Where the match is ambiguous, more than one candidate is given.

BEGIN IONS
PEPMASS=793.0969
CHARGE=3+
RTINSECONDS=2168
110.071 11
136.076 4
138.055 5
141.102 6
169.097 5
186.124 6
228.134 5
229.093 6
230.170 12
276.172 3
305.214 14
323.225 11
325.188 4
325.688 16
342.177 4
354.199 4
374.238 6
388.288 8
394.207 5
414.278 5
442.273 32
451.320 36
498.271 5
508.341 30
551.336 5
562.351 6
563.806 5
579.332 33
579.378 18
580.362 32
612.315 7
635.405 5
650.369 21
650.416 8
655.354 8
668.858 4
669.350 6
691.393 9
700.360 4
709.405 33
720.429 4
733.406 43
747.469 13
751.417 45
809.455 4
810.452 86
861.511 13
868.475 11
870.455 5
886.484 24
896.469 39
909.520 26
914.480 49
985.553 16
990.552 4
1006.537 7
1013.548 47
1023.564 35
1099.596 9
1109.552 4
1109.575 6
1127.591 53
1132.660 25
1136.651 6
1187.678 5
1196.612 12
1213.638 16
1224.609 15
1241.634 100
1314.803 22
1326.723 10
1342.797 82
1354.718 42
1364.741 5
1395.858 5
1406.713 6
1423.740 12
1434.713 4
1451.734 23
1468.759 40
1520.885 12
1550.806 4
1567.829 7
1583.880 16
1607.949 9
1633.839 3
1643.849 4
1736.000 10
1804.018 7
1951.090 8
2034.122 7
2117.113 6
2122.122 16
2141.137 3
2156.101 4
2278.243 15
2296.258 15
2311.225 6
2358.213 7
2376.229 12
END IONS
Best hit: (tmtpro)-HHATYVNNLNVTEEK(tmtpro)
Match probability: 0.99
Modified residues: a TMTpro tag on the N-terminus and a TMTpro tag on K15
Calculated monoisotopic mass: 2376.2683 Da
Error: +0.2 ppm
Intensity explained: 66%
Bonds covered: 14 of 14
Observed mass: 2376.269 Da
Fragment ions:
- 110.071: immonium H
- 136.076: immonium Y
- 228.134: internal NL
- 229.093: internal NN
- 305.214: intact tag
- 325.688: b(3)++
- 342.177: internal NNL
- 414.278: a(1)
- 442.273: b(1)
- 451.320: y(1)
- 498.271: b(6)-H2O++
- 551.336: a(2)
- 562.351: y(2)-H2O
- 579.332: b(2)
- 580.362: y(2)
- 612.315: b(8)-H2O++
- 650.369: b(3)
- 668.858: b(9)-H2O++
- 669.350: b(9)-NH3++
- 691.393: y(3)-H2O
- 709.405: y(3)
- 733.406: b(4)-H2O
- 751.417: b(4)
- 810.452: y(4)
- 886.484: a(5)
- 896.469: b(5)-H2O
- 909.520: y(5)
- 914.480: b(5)
- 985.553: a(6)
- 1006.537: y(6)-NH3
- 1013.548: b(6)
- 1023.564: y(6)
- 1099.596: a(7)
- 1109.575: b(7)-H2O
- 1127.591: b(7)
- 1136.651: y(7)
- 1213.638: a(8)
- 1224.609: b(8)-NH3
- 1241.634: b(8)
- 1326.723: a(9)
- 1354.718: b(9)
- 1364.741: y(9)
- 1451.734: b(10)-NH3
- 1468.759: b(10)
- 1550.806: b(11)-NH3
- 1567.829: b(11)

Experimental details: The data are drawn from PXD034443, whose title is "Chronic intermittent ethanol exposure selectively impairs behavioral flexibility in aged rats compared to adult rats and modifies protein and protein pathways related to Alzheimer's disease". Species: Rattus norvegicus. Recorded for this sample: material: hippocampus; time: young adult (8 weeks old at start); tmt mix: ethanol gavage and water gavage rats; fraction: 22. The proteins had been digested by trypsin. MS/MS acquired on Q Exactive HF.